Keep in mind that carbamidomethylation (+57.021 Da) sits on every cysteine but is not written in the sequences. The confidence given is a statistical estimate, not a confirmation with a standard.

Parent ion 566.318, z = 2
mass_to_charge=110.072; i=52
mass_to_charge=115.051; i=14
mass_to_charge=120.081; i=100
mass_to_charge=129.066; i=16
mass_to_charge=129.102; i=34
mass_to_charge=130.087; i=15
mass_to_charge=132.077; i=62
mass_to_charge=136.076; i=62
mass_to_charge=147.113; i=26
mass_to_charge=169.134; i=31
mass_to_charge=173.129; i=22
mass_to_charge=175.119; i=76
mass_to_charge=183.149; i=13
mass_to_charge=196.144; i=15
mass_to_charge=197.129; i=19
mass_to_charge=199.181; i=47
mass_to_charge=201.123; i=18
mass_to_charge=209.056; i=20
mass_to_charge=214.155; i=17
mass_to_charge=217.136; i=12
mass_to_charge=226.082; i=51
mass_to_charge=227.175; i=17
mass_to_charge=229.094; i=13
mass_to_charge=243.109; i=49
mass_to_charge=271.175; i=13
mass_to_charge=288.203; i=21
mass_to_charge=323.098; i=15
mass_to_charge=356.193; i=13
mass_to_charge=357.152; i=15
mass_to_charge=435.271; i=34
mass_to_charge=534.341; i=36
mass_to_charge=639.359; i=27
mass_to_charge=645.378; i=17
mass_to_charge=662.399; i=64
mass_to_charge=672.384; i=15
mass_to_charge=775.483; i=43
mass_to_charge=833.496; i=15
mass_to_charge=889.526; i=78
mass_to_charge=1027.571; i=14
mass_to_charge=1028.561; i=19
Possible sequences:
- NQNIQVFIR (prob. 99%)
Mods: none
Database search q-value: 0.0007
Stretches of unproven order: N1-Q2
Interpreted peaks:
mass_to_charge=110.072; i=52; assignment=unassigned
mass_to_charge=115.051; i=14; assignment=unassigned
mass_to_charge=120.081; i=100; assignment=F immonium
mass_to_charge=129.066; i=16; assignment=unassigned
mass_to_charge=129.102; i=34; assignment=unassigned
mass_to_charge=130.087; i=15; assignment=unassigned
mass_to_charge=132.077; i=62; assignment=unassigned
mass_to_charge=136.076; i=62; assignment=unassigned
mass_to_charge=147.113; i=26; assignment=unassigned
mass_to_charge=169.134; i=31; assignment=unassigned
mass_to_charge=173.129; i=22; assignment=unassigned
mass_to_charge=175.119; i=76; assignment=y1
mass_to_charge=183.149; i=13; assignment=unassigned
mass_to_charge=196.144; i=15; assignment=unassigned
mass_to_charge=197.129; i=19; assignment=unassigned
mass_to_charge=199.181; i=47; assignment=unassigned
mass_to_charge=201.123; i=18; assignment=unassigned
mass_to_charge=209.056; i=20; assignment=unassigned
mass_to_charge=214.155; i=17; assignment=unassigned
mass_to_charge=217.136; i=12; assignment=unassigned
mass_to_charge=226.082; i=51; assignment=b2-NH3
mass_to_charge=227.175; i=17; assignment=unassigned
mass_to_charge=229.094; i=13; assignment=unassigned
mass_to_charge=243.109; i=49; assignment=b2
mass_to_charge=271.175; i=13; assignment=y2-NH3
mass_to_charge=288.203; i=21; assignment=y2
mass_to_charge=323.098; i=15; assignment=unassigned
mass_to_charge=356.193; i=13; assignment=int QNI
mass_to_charge=357.152; i=15; assignment=b3
mass_to_charge=435.271; i=34; assignment=y3
mass_to_charge=534.341; i=36; assignment=y4
mass_to_charge=639.359; i=27; assignment=unassigned
mass_to_charge=645.378; i=17; assignment=y5-NH3
mass_to_charge=662.399; i=64; assignment=y5
mass_to_charge=672.384; i=15; assignment=unassigned
mass_to_charge=775.483; i=43; assignment=y6
mass_to_charge=833.496; i=15; assignment=unassigned
mass_to_charge=889.526; i=78; assignment=y7
mass_to_charge=1027.571; i=14; assignment=unassigned
mass_to_charge=1028.561; i=19; assignment=unassigned

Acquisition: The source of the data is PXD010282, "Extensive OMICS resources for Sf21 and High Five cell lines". Organisms in this study: Spodoptera frugiperda and Trichoplusia ni. Proteolysis was carried out with trypsin. Note that fragments of known charge are reported as if singly charged.